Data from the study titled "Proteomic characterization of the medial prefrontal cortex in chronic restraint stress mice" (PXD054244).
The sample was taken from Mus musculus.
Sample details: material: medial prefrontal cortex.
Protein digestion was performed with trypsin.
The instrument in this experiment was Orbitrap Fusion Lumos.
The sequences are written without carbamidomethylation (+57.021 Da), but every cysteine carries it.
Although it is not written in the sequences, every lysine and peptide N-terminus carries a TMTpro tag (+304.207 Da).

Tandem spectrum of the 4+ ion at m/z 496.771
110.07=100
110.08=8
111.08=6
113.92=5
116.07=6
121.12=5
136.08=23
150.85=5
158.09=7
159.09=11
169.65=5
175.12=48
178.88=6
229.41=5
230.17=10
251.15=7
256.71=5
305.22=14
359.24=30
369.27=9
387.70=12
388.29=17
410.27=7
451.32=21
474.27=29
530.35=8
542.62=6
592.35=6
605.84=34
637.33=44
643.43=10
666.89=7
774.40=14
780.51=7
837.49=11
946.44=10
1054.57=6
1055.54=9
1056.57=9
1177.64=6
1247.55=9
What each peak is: 175.12: y1 | 359.24: y3 | 474.27: y4 | 637.33: y5 | 774.40: y6 | 387.70: y6++ | 946.44: y8 | 1247.55: y10 | 369.27: b1++ | 605.84: b5++ | 542.62: b8+++ | 158.09: y1-NH3 | 110.07: immonium H | 136.08: immonium Y | 159.09: immonium W | 305.22: cleaved tag | 111.08: immonium H isotope
Sequences that fit: {"KWDGDHYDALR": "99%"}
Explained intensity: 68%
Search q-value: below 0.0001
From protein: WD and tetratricopeptide repeats protein 1 (Wdtc1, Q80ZK9)
Taxon: Mus musculus
Precursor neutral mass: 1983.055 Da
Residues whose order the peaks leave open: W2-D3, G4-D5, A9-L10